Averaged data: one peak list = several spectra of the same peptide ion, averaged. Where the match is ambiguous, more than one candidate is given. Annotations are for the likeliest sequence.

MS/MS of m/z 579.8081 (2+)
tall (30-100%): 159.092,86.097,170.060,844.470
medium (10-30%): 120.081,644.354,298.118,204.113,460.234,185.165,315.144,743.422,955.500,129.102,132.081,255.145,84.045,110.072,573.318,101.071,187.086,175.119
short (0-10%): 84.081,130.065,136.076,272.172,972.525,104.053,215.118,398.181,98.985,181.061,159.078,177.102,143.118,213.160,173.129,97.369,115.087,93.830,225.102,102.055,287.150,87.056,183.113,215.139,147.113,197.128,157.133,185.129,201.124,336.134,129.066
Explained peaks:
175.119,y1
272.172,y2
460.234,y4
573.318,y5
644.354,y6
743.422,y7
844.470,y8
972.525,y9
315.144,b2
255.145,y2-NH3
955.500,y9-NH3
298.118,b2-NH3
398.181,b3-H2O
287.150,a2
157.133,AL-CO internal
173.129,TV-CO internal
183.113,TV-H2O internal
185.129,AL internal
201.124,TV internal
84.045,imm(Q-NH3)
86.097,imm(L/I)
101.071,imm(Q)
104.053,imm(M)
159.092,imm(W)
Top candidate: WQTVALGMPR
Confidence in the match: 99%
Mods: none
Formula: C52H83N15O13S
Theoretical neutral mass: 1157.6015 Da
Cleavages seen: 8 of 9
Protein: Uncharacterized protein YjcZ (yjcZ, P39267)
Order not shown by the fragments: G7-M8

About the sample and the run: Taxonomy: Escherichia coli. MS/MS fragmentation: HCD.